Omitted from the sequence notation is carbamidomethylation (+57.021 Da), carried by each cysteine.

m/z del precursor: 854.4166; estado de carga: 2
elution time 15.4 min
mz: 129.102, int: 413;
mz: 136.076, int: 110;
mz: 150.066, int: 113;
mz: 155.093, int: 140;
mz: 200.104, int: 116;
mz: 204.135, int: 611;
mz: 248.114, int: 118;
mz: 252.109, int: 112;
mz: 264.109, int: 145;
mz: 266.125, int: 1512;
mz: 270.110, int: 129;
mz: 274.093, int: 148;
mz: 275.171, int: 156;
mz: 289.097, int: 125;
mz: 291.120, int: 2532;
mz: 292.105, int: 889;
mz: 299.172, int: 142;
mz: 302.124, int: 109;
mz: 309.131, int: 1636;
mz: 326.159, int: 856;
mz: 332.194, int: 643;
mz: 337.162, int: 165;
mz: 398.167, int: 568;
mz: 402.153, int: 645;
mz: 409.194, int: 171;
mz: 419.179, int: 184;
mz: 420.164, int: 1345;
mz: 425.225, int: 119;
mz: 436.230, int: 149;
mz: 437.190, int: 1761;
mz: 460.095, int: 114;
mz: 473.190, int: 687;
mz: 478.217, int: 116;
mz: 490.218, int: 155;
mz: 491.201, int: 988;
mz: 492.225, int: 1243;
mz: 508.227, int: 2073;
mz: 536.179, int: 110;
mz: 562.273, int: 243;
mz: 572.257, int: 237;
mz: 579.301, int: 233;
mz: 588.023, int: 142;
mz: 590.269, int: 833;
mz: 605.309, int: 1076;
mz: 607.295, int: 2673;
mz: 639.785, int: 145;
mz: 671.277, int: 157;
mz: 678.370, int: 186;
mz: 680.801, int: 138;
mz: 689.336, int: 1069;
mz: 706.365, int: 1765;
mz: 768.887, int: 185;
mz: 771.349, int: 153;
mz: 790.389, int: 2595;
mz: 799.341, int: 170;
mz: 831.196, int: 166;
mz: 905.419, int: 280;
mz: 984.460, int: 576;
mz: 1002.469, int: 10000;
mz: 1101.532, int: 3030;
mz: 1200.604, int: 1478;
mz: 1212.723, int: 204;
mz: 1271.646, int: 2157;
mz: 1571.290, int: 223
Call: GNHQAVVPDGQLCGAGK, probability 99%
Mods: only the fixed ones | Calculated mass: 1706.8159 Da | Error: +1.6 ppm | Bond coverage: 13 of 16 | Organism: Pseudomonas aeruginosa | Precursor neutral mass: 1706.819 Da | Specificity: one end was not made by the enzyme | Order not shown by the fragments: G1-N2, G10-Q11, G16-K17
Interpreted peaks:
ion	m/z
y10	1002.469
y11	1101.532
b6	607.295
y8	790.389
b3-H2O	291.120
y13	1271.646
b5	508.227
b7	706.365
b4	437.190
b3	309.131
int HQ	266.125
y12	1200.604
b4-NH3	420.164
y5	492.225
y6	605.309
b7-NH3	689.336
b5-NH3	491.201
b3-NH3	292.105
b6-NH3	590.269
y4	332.194
y2	204.135
y10-H2O	984.460
int PDGQ	398.167
y1-H2O	129.102
y9	905.419
a6	579.301
a7	678.370
y15^2	768.887
b4-H2O	419.179
a4	409.194
int HQA	337.162
y3	275.171
b5-H2O	490.218
int HQAV	436.230
int QAV	299.172
int PDG	270.110
int CGA	289.097
int QA	200.104
int NH	252.109

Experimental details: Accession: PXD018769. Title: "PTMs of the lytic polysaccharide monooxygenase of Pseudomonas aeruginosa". Sample: Pseudomonas aeruginosa. Post-translational modifications of the lytic polysaccharide monooxygenase CbpD from Pseudomonas aeruginosa were characterised by mass spectrometry. The purified protein was digested with trypsin or chymotrypsin. The sample: material: purified CbpD protein. The protease used was trypsin. Source instrument: Q Exactive.